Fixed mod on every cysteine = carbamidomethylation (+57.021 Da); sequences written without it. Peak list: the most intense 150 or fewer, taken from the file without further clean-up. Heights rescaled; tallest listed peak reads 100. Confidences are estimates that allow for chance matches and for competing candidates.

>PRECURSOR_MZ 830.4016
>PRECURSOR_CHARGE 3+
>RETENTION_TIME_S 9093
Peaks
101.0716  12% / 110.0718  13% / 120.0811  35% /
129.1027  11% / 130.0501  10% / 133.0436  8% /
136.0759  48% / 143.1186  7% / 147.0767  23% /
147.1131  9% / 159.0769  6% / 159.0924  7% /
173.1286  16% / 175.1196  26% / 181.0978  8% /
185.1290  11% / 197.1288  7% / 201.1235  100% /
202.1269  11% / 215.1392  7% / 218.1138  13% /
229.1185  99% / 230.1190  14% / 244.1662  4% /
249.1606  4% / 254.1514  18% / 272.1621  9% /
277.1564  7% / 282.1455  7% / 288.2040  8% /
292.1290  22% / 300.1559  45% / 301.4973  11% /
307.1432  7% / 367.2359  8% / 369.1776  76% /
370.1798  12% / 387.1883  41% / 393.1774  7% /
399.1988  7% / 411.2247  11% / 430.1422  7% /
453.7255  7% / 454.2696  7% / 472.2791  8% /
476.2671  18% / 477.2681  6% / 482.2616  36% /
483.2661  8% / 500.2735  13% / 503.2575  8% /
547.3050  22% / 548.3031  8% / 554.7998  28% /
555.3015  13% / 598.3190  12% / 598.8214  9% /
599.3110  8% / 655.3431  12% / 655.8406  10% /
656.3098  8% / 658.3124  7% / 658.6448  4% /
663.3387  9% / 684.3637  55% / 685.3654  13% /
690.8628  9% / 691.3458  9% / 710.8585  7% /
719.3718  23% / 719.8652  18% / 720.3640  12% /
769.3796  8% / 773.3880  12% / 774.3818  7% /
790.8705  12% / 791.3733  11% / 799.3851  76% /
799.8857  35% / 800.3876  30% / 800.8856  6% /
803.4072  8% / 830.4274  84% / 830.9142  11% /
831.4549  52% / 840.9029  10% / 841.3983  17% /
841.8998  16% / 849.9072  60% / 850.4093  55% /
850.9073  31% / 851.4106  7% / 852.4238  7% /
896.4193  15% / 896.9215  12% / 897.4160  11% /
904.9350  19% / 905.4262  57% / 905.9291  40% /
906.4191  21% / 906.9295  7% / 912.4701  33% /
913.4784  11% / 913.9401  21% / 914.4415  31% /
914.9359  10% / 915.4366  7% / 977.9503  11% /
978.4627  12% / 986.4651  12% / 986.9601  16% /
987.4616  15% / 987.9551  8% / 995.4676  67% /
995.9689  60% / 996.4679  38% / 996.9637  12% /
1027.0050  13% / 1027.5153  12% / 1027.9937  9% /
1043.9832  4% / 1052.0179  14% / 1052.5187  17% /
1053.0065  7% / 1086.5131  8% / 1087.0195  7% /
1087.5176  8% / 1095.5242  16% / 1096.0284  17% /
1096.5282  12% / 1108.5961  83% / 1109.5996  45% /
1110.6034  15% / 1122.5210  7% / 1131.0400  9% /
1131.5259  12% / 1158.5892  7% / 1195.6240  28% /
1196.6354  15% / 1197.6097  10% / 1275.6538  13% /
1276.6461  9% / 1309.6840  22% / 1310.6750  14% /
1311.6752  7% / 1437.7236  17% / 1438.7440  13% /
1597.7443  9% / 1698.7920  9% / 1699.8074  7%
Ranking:
- DLASLYQTCGANSPVLDHAGMLR: high
Calculated mass: 2488.1839 Da
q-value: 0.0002
Source protein: Zinc finger protein 516 (ZNF516, A0A8V0XYX3)
Residues: 1113-1135
Protein's organism: Gallus gallus
Precursor neutral mass: 2488.183 Da
Interpreted peaks:
101.0716 → imm Q
110.0718 → imm H
133.0436 → imm C(cam)
136.0759 → imm Y
159.0769 → internal AS
175.1196 → y_1
185.1290 → internal LA
197.1288 → internal PV
201.1235 → a_2
202.1269 → a_2 iso1
229.1185 → b_2
230.1190 → y_4-17^2
249.1606 → internal LY-28
272.1621 → a_3
277.1564 → internal LY
282.1455 → b_3-18
288.2040 → y_2
292.1290 → internal YQ
300.1559 → b_3
369.1776 → b_4-18
370.1798 → b_4-18 iso1
387.1883 → b_4
393.1774 → internal YQT
472.2791 → a_5
476.2671 → y_4
477.2681 → y_4 iso1
482.2616 → b_5-18
483.2661 → b_5-18 iso1
500.2735 → b_5
547.3050 → y_5
548.3031 → y_5 iso1
554.7998 → y_10^2
555.3015 → y_10^2 iso1
598.3190 → y_11^2
598.8214 → y_11^2 iso1
655.3431 → y_12^2
655.8406 → y_12^2 iso1
663.3387 → b_6
684.3637 → y_6
685.3654 → y_6 iso1
690.8628 → y_13^2
710.8585 → y_14-17^2
719.3718 → y_14^2
773.3880 → b_7-18
774.3818 → b_7-17
790.8705 → y_15-17^2
791.3733 → y_15-17^2 iso1
799.3851 → y_7
800.3876 → y_7 iso1
840.9029 → y_16-18^2
841.3983 → y_16-17^2
841.8998 → y_16-17^2 iso1
849.9072 → y_16^2
850.4093 → y_16^2 iso1
850.9073 → y_16^2 iso2
851.4106 → y_16^2 iso3
904.9350 → y_17-18^2
905.4262 → y_17-17^2
905.9291 → y_17-17^2 iso1
912.4701 → y_8
913.4784 → y_8 iso1
913.9401 → y_17^2
914.4415 → y_17^2 iso1
914.9359 → y_17^2 iso2
915.4366 → y_17^2 iso3
986.4651 → y_18-18^2
986.9601 → y_18-18^2 iso1
987.4616 → y_18-18^2 iso2
987.9551 → y_18-18^2 iso3
995.4676 → y_18^2
995.9689 → y_18^2 iso1
996.4679 → y_18^2 iso2
996.9637 → y_18^2 iso3
1052.0179 → y_19^2
1052.5187 → y_19^2 iso1
1086.5131 → y_20-18^2
1087.0195 → y_20-18^2 iso1
1087.5176 → y_20-18^2 iso2
1095.5242 → y_20^2
1096.0284 → y_20^2 iso1
1096.5282 → y_20^2 iso2
1108.5961 → y_10
1109.5996 → y_10 iso1
1110.6034 → y_10 iso2
1122.5210 → y_21-17^2
1131.0400 → y_21^2
1195.6240 → y_11
1196.6354 → y_11 iso1
1309.6840 → y_12
1437.7236 → y_14
1597.7443 → y_15
1698.7920 → y_16
1699.8074 → y_16 iso1

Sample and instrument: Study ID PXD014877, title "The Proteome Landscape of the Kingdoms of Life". Sample conditions: organism: Gallus gallus; fraction: high-pH fraction 7. The protease here was trypsin. Peptides were fragmented with HCD and the spectra were recorded on Q Exactive.